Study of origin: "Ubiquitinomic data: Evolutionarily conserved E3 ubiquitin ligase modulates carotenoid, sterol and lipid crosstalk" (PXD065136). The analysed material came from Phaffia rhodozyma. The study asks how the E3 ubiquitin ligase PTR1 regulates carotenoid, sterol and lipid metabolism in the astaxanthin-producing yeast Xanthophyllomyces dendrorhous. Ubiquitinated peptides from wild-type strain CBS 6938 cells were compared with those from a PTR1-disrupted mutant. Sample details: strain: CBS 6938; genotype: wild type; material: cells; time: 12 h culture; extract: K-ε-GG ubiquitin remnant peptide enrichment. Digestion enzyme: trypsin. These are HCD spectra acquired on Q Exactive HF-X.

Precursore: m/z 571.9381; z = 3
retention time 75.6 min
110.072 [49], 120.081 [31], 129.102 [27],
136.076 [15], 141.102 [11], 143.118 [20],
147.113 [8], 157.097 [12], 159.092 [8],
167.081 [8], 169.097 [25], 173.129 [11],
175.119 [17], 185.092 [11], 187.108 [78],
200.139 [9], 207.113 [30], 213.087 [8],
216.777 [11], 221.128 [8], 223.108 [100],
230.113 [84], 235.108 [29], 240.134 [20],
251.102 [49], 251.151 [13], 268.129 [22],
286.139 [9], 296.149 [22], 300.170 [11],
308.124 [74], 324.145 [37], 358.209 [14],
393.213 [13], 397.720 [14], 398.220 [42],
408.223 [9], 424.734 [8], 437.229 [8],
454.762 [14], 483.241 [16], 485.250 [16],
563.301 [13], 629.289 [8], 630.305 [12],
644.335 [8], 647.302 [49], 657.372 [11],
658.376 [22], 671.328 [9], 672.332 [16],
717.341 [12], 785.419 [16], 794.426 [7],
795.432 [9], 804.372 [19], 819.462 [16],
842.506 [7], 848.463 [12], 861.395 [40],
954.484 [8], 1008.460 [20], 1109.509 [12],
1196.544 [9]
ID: SYGIPSTFGSSFGGGHR (prob. 99%)
PTMs: none | Theoretical neutral mass: 1712.7907 Da | Precursor mass error: +1.0 ppm | Matched intensity: 41% | Bonds covered: 12 of 16 | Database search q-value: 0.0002 | From protein: G protein-coupled receptor, rhodopsin-like (A0A0F7SMY3) | Neutral mass: 1712.792 Da
Interpreted peaks: 175.12 -> y1 | 483.24 -> y5 | 630.31 -> y6 | 717.34 -> y7 | 804.37 -> y8 | 861.40 -> y9 | 1008.46 -> y10 | 1109.51 -> y11 | 1196.54 -> y12 | 647.30 -> y13^2 | 251.10 -> b2 | 308.12 -> b3 | 223.11 -> a2 | 268.13 -> int(PST-18) | 286.14 -> int(PST) | 110.07 -> immonium H | 120.08 -> immonium F | 136.08 -> immonium Y